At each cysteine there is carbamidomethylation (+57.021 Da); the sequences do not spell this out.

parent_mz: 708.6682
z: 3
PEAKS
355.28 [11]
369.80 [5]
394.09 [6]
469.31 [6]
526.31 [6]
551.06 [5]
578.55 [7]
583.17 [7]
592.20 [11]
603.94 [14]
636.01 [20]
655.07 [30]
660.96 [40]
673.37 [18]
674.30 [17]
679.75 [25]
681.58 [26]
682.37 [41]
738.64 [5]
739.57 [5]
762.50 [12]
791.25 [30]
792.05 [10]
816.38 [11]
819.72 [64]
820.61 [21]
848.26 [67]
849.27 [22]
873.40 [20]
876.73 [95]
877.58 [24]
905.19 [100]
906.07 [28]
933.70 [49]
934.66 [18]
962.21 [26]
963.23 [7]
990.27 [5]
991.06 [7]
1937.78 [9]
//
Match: SGGGGGGGGGNVQTIDDFM[+15.9949]LRR (confident)
PTMs: oxidation on M19; Matched intensity: 62%; Observed mass: 2122.983 Da; Stretches of unproven order: N11-Q13, T14-D17, F18-R22
Ions assigned: b6-H2O (355.28), y5++ (369.80), b8-H2O (469.31), b9-H2O (526.31), b10-H2O (583.17), y9++ (592.20), y17+++ (603.94), y20+++ (660.96), y21+++ (679.75), y5 (738.64), y12++ (762.50), y13++ (791.25), y14++ (819.72), y15++ (848.26), y16++ (876.73), y17++ (905.19), y18++ (933.70), y19++ (962.21), y20++ (990.27)

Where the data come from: Source species: Arabidopsis thaliana. Proteolysis: trypsin. The mass spectrometer used for acquisition was LTQ Orbitrap Velos. Fragment masses are of low resolution, good to about 0.5 m/z.